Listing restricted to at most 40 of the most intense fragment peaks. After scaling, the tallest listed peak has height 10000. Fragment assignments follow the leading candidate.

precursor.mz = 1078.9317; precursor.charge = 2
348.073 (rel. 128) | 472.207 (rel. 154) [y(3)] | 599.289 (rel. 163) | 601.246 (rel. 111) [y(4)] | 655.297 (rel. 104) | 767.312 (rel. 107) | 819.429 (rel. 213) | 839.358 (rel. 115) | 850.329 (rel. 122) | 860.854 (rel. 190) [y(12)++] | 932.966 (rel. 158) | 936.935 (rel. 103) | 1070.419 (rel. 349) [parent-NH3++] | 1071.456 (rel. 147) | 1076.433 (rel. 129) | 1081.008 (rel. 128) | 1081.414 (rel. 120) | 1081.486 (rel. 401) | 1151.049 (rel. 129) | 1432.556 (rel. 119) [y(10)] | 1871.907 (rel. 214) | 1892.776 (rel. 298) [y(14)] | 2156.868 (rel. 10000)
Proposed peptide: YTGDKC[Carbamidomethyl]ELDQC[Carbamidomethyl]WEHC[Carbamidomethyl]R (confidence 90%)
Modified residues: carbamidomethylation on C6, carbamidomethylation on C11 and carbamidomethylation on C15 | Theoretical neutral mass: 2155.8510 Da | Mass error: -1.0 ppm | Explained intensity: 9% | Protein's organism: Homo sapiens | Precursor neutral mass: 2155.849 Da

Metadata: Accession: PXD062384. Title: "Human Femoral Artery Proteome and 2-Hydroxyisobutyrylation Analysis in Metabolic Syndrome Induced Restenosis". Source species: Homo sapiens. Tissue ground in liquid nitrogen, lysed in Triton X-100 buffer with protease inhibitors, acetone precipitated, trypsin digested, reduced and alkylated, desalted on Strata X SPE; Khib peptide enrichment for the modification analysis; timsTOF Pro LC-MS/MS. The protease here was trypsin. Which instrument? timsTOF Pro. Charge deconvolution was applied to those fragments whose charge was readable.